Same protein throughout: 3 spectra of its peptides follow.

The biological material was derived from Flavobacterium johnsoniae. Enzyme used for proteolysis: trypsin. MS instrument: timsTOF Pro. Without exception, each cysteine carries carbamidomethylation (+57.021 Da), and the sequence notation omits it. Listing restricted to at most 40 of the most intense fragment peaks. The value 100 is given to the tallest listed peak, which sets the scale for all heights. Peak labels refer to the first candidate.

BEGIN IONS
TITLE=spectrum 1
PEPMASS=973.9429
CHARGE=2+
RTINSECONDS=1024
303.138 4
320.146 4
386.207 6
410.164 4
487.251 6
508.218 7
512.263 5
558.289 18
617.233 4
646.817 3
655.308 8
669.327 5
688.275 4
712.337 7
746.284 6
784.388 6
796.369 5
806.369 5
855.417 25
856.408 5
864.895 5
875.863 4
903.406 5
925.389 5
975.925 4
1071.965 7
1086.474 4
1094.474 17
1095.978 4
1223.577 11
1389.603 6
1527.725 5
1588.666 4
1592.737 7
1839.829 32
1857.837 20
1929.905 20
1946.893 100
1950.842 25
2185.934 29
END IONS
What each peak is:
- precursor, 1946.893
- b19-H2O, 1839.829
- b9, 855.417
- b19, 1857.837
- b6, 558.289
- b13, 1223.577
- y5, 508.218
- y14, 1389.603
- b5, 487.251
- b4, 386.207
- b8, 784.388
- b18^2+, 864.895
- b11^2+, 512.263
- y3, 320.146
- b14-H2O^2+, 646.817
Putative IDs: {"KAEGTAPEAPAAESESTTEA": "99%"}

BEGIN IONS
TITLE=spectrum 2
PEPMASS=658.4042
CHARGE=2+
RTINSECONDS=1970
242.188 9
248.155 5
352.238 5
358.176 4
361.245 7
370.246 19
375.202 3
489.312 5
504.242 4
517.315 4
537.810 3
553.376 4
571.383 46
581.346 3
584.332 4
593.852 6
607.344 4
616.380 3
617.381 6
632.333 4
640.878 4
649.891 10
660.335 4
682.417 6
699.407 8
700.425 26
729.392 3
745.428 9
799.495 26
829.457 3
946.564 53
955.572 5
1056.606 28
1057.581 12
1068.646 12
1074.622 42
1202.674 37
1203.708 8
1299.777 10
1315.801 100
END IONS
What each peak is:
- precursor, 1315.801
- y8, 946.564
- y5, 571.383
- y9, 1074.622
- y9-H2O, 1056.606
- y6, 700.425
- y7, 799.495
- b3, 370.246
- b9, 1068.646
- precursor-NH3^2+, 649.891
- b2, 242.188
- b6, 745.428
- y3, 361.245
- y6-H2O, 682.417
- b8, 955.572
- b3-H2O, 352.238
- y5-H2O, 553.376
- b4, 517.315
- y9^2+, 537.810
- internal QFV, 375.202
- b5, 616.380
Putative IDs: {"LKQFVEPLITK": "99%"}

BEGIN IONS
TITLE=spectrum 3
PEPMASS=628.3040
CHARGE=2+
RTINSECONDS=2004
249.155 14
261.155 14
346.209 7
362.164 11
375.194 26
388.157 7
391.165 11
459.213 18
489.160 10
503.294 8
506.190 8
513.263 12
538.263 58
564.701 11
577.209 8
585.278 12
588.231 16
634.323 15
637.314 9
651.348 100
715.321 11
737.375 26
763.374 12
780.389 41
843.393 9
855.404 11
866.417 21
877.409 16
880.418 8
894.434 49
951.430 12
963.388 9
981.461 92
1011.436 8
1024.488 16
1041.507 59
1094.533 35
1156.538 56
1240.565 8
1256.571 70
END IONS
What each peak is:
- y6, 651.348
- y9, 1041.507
- y5, 538.263
- y10, 1156.538
- y8, 894.434
- y7, 780.389
- y4, 375.194
- y9-NH3, 1024.488
- y8-NH3, 877.409
- b5-NH3, 588.231
- y6-NH3, 634.323
- y3, 261.155
- y7-NH3, 763.374
- internal FNE, 391.165
- b3, 362.164
- internal DFNE, 506.190
Putative IDs: {"VDFNELYNGGK": "99%"}

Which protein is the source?
Large ribosomal subunit protein bL17 (rplQ, A5FN14).

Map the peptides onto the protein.
LKQFVEPLITK (44-54), VDFNELYNGGK (116-126), KAEGTAPEAPAAESESTTEA (142-161).

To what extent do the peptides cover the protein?
Out of 163 residues, 42; that is 26%.